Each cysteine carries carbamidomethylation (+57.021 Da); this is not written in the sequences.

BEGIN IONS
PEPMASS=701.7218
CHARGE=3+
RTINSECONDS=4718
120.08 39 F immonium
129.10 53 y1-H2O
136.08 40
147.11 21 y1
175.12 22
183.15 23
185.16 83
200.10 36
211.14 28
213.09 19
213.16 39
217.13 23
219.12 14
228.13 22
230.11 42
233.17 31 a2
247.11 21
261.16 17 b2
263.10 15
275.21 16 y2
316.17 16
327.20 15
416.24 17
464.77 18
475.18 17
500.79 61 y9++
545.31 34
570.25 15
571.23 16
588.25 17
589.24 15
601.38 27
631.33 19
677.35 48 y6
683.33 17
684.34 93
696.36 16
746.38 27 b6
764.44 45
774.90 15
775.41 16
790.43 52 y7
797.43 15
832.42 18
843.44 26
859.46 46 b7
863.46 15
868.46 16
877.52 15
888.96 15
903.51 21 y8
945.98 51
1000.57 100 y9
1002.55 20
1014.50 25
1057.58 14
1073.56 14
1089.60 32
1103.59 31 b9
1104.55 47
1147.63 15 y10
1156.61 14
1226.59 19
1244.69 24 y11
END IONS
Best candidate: FIEKNNLPFPLIADTDKK [99%]
Modified residues: none; Calculated monoisotopic mass: 2102.1412 Da; Precursor error: +1.1 ppm; Matched intensity: 33%; Bond coverage: 10 of 17; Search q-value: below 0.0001; Observed mass: 2102.144 Da
Looks chimeric with: VINLDKDSEPDIYNAIKR (3+), giving y1 at 175.12 | b2 at 213.16 | b3 at 327.20 | y6 at 764.44 | y9 at 1089.60 | b11 at 1226.59

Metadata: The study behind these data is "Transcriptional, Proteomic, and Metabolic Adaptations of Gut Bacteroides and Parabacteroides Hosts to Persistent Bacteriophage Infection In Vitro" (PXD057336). Proteins were proteolysed with trypsin. Fragment spectra were generated by HCD and measured on Orbitrap Exploris 480.